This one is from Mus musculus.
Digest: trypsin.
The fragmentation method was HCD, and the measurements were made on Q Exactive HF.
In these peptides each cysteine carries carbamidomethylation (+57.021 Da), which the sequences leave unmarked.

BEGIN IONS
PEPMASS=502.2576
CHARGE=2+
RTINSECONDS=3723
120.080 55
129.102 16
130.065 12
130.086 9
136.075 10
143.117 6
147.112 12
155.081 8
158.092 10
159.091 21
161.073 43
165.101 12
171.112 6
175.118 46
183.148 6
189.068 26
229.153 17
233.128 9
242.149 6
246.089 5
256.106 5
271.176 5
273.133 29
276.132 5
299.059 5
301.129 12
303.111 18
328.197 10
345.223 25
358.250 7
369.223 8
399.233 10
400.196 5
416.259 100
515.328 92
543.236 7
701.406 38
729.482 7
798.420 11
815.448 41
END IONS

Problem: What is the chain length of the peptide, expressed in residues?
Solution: Length: 9 residues.

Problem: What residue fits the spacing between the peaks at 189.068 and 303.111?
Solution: The difference is 114.043, which corresponds to asparagine (N), residue mass 114.043.

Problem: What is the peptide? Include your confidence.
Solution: GMNWVAGLR
Est. probability: 0.99

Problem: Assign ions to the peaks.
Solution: 175.12 = y1, 345.22 = y3, 416.26 = y4, 515.33 = y5, 701.41 = y6, 815.45 = y7, 189.07 = b2, 303.11 = b3, 158.09 = y1-NH3, 271.18 = y2-NH3, 328.20 = y3-NH3, 399.23 = y4-NH3, 798.42 = y7-NH3, 161.07 = a2, 143.12 = VA-CO internal, 171.11 = VA internal, 242.15 = AGL internal, 246.09 = MN internal, 273.13 = NW-CO internal, 301.13 = NW internal, 400.20 = NWV internal, 159.09 = imm W

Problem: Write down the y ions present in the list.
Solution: y1, y3, y4, y5, y6 and y7.

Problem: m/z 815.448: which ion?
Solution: Ion: y7. m/z: 815.448. Corresponds to the last 7 residues (NWVAGLR), charge 1+.

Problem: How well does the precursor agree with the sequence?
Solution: With a calculated m/z of 502.2607, the error comes to -6.2 ppm.